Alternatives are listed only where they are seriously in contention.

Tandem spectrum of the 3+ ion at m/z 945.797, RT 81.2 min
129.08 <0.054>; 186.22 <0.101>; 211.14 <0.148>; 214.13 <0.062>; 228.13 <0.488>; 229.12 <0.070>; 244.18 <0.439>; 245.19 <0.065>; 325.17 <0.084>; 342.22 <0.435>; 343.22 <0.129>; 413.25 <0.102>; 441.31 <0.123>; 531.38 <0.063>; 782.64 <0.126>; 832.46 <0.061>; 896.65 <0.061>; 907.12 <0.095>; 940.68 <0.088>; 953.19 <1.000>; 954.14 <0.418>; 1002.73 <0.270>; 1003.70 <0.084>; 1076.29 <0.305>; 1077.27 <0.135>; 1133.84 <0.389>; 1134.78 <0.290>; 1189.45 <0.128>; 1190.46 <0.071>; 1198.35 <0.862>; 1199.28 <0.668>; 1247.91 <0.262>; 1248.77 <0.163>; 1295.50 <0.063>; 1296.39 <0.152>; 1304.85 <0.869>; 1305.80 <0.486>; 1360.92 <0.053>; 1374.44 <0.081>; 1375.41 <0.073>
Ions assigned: {"129.08": "y1-H2O", "211.14": "b2-NH3", "228.13": "b2", "244.18": "y2", "325.17": "b3-NH3 or y3-H2O", "342.22": "b3", "343.22": "y3", "413.25": "y4-NH3 or a4", "441.31": "b4", "531.38": "y5", "782.64": "y14++", "832.46": "b7", "907.12": "y24-H2O+++ or y24-NH3+++", "953.19": "y17++", "1002.73": "y18++", "1076.29": "y19++", "1133.84": "y20++", "1198.35": "y21++", "1247.91": "y22++", "1295.50": "y23-H2O++", "1296.39": "b23++ or y23-NH3++", "1304.85": "y23++"}
Rank 1: VQNVEDFVPEDGLDRSFLEDTSVPK
Confidence in the match: high
Other contenders: nothing close
Formula: C124H191N31O45
Theoretical neutral mass: 2834.3610 Da
Matched intensity: 68%
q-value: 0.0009
Species: Mus musculus

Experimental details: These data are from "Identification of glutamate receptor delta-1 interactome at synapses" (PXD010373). Sample: Mus musculus. The study maps proteins that bind the glutamate receptor delta-1 (GluD1) at developing synapses, to explain how it organises inhibitory synapses. GluD1 was immunoprecipitated from synaptic membrane fractions of postnatal day 15 mouse brains in three independent replicates, each compared with a control pull-down using total rabbit IgG. Conditions of this sample: strain: Swiss; material: brain synaptic membrane fraction; time: postnatal day 15; extract: immunoprecipitation, on-bead tryptic digest. Protein digestion was performed with trypsin. Measured on Orbitrap Fusion Lumos (HCD). Expect fragment mass errors of up to 0.5 m/z.